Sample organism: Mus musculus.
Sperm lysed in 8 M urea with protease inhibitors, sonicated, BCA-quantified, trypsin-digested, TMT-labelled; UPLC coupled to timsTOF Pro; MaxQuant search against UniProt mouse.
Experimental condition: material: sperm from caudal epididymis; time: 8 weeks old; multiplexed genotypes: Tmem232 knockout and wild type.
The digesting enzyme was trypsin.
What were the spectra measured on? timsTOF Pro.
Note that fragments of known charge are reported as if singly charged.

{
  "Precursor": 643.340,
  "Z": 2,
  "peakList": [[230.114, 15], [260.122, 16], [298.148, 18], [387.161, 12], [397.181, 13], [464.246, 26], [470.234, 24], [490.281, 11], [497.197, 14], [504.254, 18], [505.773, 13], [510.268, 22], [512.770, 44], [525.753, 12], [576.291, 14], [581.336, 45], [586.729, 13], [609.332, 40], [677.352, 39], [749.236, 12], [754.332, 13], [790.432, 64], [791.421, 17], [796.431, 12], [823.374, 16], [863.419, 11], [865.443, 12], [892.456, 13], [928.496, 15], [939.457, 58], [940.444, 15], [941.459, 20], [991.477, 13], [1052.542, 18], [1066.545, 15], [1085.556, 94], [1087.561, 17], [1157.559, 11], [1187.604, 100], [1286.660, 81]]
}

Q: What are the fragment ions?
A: y5+ (576.29); y6+ (677.35); y7+ (790.43); y8++ (464.25); y10+ (1085.56); b6+ (609.33); b9+ (939.46); b9++ (470.23); b10+ (1052.54); y9-H2O++ (505.77); internal-TGT (260.12); internal-TGTH (397.18)

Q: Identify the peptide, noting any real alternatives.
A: VTGTHLTNDISK
Conf.: 99%